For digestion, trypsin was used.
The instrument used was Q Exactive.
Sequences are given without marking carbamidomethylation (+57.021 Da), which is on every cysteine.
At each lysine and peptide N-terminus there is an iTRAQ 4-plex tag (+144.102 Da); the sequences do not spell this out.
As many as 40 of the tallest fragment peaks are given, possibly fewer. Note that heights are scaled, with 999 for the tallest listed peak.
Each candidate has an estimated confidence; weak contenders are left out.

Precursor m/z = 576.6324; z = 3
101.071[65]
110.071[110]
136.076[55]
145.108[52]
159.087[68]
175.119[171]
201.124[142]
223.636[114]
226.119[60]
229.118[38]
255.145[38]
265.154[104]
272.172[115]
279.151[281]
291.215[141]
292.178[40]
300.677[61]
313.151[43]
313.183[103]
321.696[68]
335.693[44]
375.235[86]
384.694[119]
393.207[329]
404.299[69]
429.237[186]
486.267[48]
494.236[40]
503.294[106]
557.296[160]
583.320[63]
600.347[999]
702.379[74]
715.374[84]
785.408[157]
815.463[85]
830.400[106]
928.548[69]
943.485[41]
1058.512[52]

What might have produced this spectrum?
FHQLDIDDPQSIR 99%

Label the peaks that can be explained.
mz,ion
101.07,imm(Q)
110.07,imm(H)
145.11,cleaved tag
175.12,y(1)
201.12,SI internal
226.12,PQ internal
229.12,LD internal
279.15,b(3)++
292.18,b(1)
300.68,y(5)++
313.15,PQS internal
335.69,b(4)++
375.24,y(3)
384.69,b(5)-NH3++
393.21,b(5)++
429.24,b(2)
486.27,y(4)-NH3
494.24,HQLD internal
503.29,y(4)
557.30,b(3)
583.32,y(5)-NH3
600.35,y(5)
715.37,y(6)
785.41,b(5)
830.40,y(7)
943.49,y(8)
1058.51,y(9)

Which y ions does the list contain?
y1, y3, y4, y5, y6, y7, y8 and y9.

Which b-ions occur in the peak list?
b1, b2, b3, b4 and b5.

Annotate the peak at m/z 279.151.
Peak at m/z 279.151, assigned b(3)++: the first 3 residues (FHQ), charge 2+.